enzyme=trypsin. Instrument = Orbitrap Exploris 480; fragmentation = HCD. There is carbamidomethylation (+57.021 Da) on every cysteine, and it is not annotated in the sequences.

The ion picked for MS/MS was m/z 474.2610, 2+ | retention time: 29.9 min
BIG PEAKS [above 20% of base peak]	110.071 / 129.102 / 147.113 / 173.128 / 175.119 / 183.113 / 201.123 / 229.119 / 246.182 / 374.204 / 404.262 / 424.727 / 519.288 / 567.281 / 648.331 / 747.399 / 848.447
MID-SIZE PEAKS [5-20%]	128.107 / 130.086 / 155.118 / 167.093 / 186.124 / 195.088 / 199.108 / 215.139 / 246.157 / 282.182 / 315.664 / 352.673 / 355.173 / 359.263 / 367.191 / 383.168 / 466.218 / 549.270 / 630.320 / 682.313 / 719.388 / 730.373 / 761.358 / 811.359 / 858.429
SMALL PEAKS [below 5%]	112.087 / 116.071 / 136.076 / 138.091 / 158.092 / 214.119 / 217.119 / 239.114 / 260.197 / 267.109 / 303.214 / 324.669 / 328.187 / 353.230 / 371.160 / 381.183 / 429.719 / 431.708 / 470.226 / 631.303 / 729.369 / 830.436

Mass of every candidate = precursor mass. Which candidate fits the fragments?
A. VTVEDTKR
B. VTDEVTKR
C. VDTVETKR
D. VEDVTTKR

It's A: VTVEDTKR. Matched b and y ions stand at 11 for A, 8 for B, 5 for C and 6 for D.

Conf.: 99%
Fragment annotation: 175.119 -> y1 | 303.214 -> y2 | 404.262 -> y3 | 519.288 -> y4 | 648.331 -> y5 | 324.669 -> y5^2 | 747.399 -> y6 | 374.204 -> y6^2 | 848.447 -> y7 | 424.727 -> y7^2 | 201.123 -> b2 | 158.092 -> y1-NH3 | 630.320 -> y5-H2O | 631.303 -> y5-NH3 | 315.664 -> y5-H2O^2 | 730.373 -> y6-NH3 | 830.436 -> y7-H2O | 183.113 -> b2-H2O | 282.182 -> b3-H2O | 173.128 -> a2 | 229.119 -> internal-VE | 112.087 -> imm R-NH3